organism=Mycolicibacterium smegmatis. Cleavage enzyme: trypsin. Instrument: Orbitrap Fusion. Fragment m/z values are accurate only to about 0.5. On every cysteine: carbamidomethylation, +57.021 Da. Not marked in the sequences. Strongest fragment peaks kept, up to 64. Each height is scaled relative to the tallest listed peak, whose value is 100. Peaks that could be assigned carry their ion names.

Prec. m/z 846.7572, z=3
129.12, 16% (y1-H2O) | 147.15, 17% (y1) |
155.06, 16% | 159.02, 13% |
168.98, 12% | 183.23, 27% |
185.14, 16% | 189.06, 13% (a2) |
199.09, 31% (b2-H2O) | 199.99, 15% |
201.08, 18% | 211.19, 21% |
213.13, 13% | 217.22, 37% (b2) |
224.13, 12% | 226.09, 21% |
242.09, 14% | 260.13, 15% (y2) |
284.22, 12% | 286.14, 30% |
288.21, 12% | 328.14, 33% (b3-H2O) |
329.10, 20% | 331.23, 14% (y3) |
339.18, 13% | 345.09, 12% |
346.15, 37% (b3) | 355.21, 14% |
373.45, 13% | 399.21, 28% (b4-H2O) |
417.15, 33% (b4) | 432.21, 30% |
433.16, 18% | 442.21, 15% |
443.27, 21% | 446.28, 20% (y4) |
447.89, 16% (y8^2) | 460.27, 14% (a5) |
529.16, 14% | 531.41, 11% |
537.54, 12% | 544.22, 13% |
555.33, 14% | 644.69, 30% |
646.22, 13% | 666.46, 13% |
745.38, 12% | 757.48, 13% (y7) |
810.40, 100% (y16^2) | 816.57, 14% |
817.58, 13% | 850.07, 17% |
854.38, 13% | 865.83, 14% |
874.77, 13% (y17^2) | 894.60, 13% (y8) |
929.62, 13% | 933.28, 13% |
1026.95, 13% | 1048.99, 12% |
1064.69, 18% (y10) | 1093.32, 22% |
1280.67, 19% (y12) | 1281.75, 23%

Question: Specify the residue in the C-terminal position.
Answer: Lysine, symbol K.

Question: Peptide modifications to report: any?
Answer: No modification to report.

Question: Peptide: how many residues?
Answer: 25 residues long.

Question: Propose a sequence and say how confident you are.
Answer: DTEAASTDEPGALTDGIHLVVDALK
Posterior probability: 0.99